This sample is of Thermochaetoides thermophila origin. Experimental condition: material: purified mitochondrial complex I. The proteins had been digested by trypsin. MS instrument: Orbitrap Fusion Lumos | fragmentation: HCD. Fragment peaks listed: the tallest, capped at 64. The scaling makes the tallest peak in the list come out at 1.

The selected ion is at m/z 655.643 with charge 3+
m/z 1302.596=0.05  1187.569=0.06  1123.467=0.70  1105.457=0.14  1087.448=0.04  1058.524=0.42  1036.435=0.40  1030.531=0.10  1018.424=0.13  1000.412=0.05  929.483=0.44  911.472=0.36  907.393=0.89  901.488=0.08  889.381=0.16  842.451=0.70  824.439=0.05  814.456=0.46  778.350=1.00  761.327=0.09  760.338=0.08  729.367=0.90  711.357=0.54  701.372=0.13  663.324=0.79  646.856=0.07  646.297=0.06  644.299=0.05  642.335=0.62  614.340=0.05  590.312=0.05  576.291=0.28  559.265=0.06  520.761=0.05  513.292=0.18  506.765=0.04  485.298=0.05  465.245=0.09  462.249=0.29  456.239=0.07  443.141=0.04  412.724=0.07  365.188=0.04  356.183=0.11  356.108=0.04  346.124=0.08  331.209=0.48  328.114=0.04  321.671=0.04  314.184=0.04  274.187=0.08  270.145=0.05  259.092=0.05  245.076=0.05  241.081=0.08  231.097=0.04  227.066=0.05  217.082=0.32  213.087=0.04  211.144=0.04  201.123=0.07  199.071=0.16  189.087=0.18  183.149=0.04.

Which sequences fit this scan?
RLGWESLSEEDSNMGVR, probability 0.99

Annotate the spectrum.
274.19 [y_2]; 331.21 [y_3]; 462.25 [y_4]; 576.29 [y_5]; 663.32 [y_6]; 778.35 [y_7]; 907.39 [y_8]; 1036.44 [y_9]; 1123.47 [y_10]; 513.29 [b_4]; 642.34 [b_5]; 321.67 [b_5^2]; 729.37 [b_6]; 365.19 [b_6^2]; 842.45 [b_7]; 929.48 [b_8]; 465.25 [b_8^2]; 1058.52 [b_9]; 1187.57 [b_10]; 1302.60 [b_11]; 314.18 [y_3-17]; 559.27 [y_5-17]; 646.30 [y_6-17]; 760.34 [y_7-18]; 761.33 [y_7-17]; 889.38 [y_8-18]; 1018.42 [y_9-18]; 1105.46 [y_10-18]; 711.36 [b_6-18]; 356.18 [b_6-18^2]; 824.44 [b_7-18]; 412.72 [b_7-18^2]; 911.47 [b_8-18]; 456.24 [b_8-18^2]; 520.76 [b_9-18^2]; 485.30 [a_4]; 614.34 [a_5]; 701.37 [a_6]; 814.46 [a_7]; 901.49 [a_8]; 1030.53 [a_9]; 189.09 [int ES-28]; 199.07 [int ES-18]; 201.12 [int SL]; 217.08 [int ES]; 227.07 [int ED-18]; 231.10 [int EE-28]; 241.08 [int EE-18]; 245.08 [int ED]; 259.09 [int EE]; 328.11 [int SEE-18]; 346.12 [int SEE]

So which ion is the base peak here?
What appears at m/z 778.350 is y_7, namely the last 7 residues (DSNMGVR), charge 1+.

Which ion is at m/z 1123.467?
m/z 1123.467: y_10, the last 10 residues (SEEDSNMGVR), charge 1+.

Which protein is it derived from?
Cytochrome oxidase c assembly-domain-containing protein (CTHT_0044980, G0S990, Chaetomium thermophilum), residues 291 to 307.